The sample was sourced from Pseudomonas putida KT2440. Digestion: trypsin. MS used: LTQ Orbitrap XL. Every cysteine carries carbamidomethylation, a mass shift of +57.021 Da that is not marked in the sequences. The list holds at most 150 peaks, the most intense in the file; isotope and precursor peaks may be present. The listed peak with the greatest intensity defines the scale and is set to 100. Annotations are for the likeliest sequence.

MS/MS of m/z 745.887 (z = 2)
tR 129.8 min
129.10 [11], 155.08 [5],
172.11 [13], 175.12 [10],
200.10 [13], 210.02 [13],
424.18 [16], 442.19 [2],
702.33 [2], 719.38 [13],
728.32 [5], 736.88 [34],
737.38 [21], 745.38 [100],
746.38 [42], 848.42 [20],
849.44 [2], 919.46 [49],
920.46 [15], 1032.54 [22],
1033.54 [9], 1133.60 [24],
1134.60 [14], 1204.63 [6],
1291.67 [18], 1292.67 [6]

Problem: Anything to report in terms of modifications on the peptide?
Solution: No.

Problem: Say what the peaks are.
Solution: 175.12 = y1 | 719.38 = y6 | 848.42 = y7 | 919.46 = y8 | 1032.54 = y9 | 1133.60 = y10 | 1204.63 = y11 | 1291.67 = y12 | 200.10 = b2 | 442.19 = b5-17 | 172.11 = a2 | 736.88 = prec-18^2+ | 737.38 = prec-18^2+ M+1 | 920.46 = y8 M+1 | 1033.54 = y9 M+1 | 1134.60 = y10 M+1 | 1292.67 = y12 M+1

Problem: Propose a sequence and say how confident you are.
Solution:
- QASATLAETQALMR 0.99

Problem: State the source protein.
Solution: Mce/MlaD domain-containing protein (PP_0140, Q88RI9), residues 207 to 220.

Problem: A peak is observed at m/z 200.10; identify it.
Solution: m/z 200.10 represents b2, namely the first 2 residues (QA), charge 1+.

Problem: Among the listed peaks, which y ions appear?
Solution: y1, y6, y7, y8, y9, y10, y11 and y12.